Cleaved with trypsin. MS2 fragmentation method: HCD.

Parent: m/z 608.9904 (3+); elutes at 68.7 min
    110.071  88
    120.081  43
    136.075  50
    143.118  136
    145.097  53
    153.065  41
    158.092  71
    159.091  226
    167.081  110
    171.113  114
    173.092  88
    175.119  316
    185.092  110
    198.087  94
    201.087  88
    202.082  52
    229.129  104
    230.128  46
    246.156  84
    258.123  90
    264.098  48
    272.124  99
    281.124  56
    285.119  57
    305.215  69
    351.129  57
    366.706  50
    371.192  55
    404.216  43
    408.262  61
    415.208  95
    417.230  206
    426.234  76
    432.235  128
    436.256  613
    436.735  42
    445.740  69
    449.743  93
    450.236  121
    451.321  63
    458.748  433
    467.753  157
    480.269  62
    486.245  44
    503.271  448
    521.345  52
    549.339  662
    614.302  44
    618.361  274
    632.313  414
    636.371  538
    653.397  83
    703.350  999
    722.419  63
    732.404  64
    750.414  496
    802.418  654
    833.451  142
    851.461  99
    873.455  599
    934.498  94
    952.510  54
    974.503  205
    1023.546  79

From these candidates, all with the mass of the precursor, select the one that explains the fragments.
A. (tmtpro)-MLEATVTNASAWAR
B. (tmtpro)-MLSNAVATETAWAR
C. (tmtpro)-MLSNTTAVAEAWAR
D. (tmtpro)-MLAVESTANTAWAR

C, (tmtpro)-MLSNTTAVAEAWAR. A count of matched b and y ions gives 6 for A, 8 for B, 16 for C and 6 for D.

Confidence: confident
Peak annotations:
175.119: y1
246.156: y2
432.235: y3
503.271: y4
632.313: y5
703.350: y6
802.418: y7
873.455: y8
974.503: y9
436.256: b1
549.339: b2
636.371: b3
750.414: b4
851.461: b5
952.510: b6
1023.546: b7
158.092: y1-NH3
229.129: y2-NH3
415.208: y3-NH3
486.245: y4-NH3
614.302: y5-H2O
618.361: b3-H2O
732.404: b4-H2O
833.451: b5-H2O
934.498: b6-H2O
408.262: a1
521.345: a2
722.419: a4
143.118: internal AV-CO
145.097: internal TA-CO
171.113: internal AV
173.092: internal TA
201.087: internal AE
202.082: internal SN
230.128: internal AW-CO
258.123: internal AW
272.124: internal AEA
371.192: internal AVAE
159.091: imm. W
305.215: whole tag